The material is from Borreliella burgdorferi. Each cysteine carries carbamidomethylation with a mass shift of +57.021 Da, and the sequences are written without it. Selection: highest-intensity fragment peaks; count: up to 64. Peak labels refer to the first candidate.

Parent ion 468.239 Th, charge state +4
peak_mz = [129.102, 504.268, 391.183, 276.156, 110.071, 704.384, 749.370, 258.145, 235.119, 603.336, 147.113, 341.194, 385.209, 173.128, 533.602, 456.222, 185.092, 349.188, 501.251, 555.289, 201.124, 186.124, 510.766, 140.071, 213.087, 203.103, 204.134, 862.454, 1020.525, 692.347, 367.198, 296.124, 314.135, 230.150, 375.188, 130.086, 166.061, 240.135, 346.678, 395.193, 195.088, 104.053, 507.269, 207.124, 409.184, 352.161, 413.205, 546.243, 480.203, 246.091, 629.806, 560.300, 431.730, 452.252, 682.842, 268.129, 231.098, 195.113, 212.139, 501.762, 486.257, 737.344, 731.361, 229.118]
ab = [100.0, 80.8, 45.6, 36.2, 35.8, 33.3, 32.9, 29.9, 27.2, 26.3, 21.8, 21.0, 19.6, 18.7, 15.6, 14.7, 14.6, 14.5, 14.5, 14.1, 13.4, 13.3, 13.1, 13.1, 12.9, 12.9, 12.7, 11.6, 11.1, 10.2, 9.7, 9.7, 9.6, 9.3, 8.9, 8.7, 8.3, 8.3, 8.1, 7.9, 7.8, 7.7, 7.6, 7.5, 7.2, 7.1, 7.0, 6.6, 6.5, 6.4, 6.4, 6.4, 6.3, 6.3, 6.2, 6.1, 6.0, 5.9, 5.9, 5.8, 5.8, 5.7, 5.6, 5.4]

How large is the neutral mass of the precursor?
It is 1868.927 Da, since (m/z − 1.00728) × 4 gives that value.

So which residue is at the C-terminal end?
Lysine, written K.

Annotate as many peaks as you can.
147.113 is y1+; 204.134 is y2+; 341.194 is y3+; 456.222 is y4+; 555.289 is y5+; 692.347 is y6+; 346.678 is y6++; 749.370 is y7+; 375.188 is y7++; 862.454 is y8+; 431.730 is y8++; 1020.525 is y10+; 510.766 is y10++; 560.300 is y11++; 682.842 is y13++; 501.251 is y14+++; 533.602 is y15+++; 129.102 is y1-H2O+; 130.086 is y1-NH3+; 186.124 is y2-H2O+; 731.361 is y7-H2O+; 501.762 is y10-H2O++; 240.135 is internal VGT-H2O; 258.145 is internal VGT; 352.161 is internal HVD; 409.184 is internal GHVD; 480.203 is internal PHMN; 104.053 is Imm-M; 110.071 is Imm-H

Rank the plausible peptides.
[Acetyl]-TKPHMNVGTIGHVDHGK (99%)